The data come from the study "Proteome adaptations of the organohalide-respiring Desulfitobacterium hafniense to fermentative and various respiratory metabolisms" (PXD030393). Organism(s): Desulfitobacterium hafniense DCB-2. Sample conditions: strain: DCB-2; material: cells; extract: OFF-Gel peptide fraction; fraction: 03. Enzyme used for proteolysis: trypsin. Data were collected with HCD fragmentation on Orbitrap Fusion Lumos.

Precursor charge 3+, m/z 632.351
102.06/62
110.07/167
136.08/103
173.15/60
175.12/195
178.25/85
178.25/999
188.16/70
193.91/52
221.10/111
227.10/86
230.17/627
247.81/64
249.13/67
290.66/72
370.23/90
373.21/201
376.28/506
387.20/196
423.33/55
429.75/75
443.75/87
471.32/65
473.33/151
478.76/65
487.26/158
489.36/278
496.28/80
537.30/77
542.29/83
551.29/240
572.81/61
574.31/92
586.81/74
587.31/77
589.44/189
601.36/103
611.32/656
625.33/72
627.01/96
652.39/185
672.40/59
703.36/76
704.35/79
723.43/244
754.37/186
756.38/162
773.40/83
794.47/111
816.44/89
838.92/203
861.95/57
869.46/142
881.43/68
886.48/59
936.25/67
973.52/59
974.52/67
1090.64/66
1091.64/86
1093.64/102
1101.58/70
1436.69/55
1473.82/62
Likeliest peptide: [TMT6plex]-REEELSQAAM[Dioxidation]LK[TMT6plex]
Reliability: 90%
Also possible: none
Modifications: a TMT 6/10/11-plex tag on the N-terminus, dioxidation on M10 and a TMT 6/10/11-plex tag on K12
Formula: C74[13C]8H141N19[15N]2O27S
Cleavages seen: 8 of 11
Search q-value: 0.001
Organism: Desulfitobacterium hafniense
Peak assignments: 102.06 immonium E, 230.17 whole tag, 376.28 y1, 387.20 b4²⁺, 443.75 b5²⁺, 487.26 b6²⁺, 489.36 y2, 496.28 y7-H2O²⁺, 542.29 b7-H2O²⁺, 551.29 b7²⁺, 586.81 b8²⁺, 587.31 b8²⁺ isotope, 652.39 y3, 723.43 y4, 756.38 b4-NH3, 773.40 b4, 794.47 y5, 869.46 b5-NH3, 886.48 b5, 973.52 b6, 974.52 b6 isotope, 1101.58 b7